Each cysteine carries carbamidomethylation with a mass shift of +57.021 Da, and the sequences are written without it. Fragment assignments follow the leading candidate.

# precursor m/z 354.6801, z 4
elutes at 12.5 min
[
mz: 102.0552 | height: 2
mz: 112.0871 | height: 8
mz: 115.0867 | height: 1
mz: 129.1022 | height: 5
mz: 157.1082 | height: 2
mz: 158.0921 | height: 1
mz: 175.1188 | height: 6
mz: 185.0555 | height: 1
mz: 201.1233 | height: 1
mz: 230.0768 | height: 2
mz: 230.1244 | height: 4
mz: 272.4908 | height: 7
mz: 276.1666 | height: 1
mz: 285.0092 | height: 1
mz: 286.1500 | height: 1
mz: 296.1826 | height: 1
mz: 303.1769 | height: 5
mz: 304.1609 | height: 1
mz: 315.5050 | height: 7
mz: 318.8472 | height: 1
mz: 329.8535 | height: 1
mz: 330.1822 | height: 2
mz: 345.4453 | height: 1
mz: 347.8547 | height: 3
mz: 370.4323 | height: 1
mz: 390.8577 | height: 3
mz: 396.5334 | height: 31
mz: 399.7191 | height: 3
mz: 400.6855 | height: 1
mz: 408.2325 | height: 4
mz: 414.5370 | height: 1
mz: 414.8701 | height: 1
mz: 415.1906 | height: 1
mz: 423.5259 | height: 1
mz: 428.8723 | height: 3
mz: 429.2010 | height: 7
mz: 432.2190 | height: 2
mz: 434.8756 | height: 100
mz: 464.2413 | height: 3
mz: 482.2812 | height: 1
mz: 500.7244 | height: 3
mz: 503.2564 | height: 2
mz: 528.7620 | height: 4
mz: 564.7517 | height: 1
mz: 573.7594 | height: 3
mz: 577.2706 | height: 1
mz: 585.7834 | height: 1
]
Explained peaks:
175.1188: y1
303.1769: y2
432.2190: y3
503.2564: y4
330.1822: y5++
408.2325: y6++
272.4908: y6+++
315.5050: y7+++
396.5334: y9+++
434.8756: y10+++
414.5370: b10+++
157.1082: y1-H2O
158.0921: y1-NH3
286.1500: y2-NH3
415.1906: y3-NH3
399.7191: y6-NH3++
464.2413: y7-NH3++
528.7620: y8-NH3++
585.7834: y9-NH3++
201.1233: a2
230.0768: DN internal
102.0552: E immonium
112.0871: R-NH3 immonium
414.8701: b10+++ iso1
Top candidate: IDNEERRAEQR
Conf.: confident
PTMs: none
Backbone bonds with an ion: 9 of 10
Protein: Protein LTV1 homolog (LTV1, Q96GA3)
Residues: 46-56
Precursor neutral mass: 1414.691 Da

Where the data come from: The biological material was derived from Homo sapiens. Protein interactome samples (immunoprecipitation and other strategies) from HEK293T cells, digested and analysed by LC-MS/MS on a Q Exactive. The peptides result from digestion with trypsin. The data were collected using HCD fragmentation.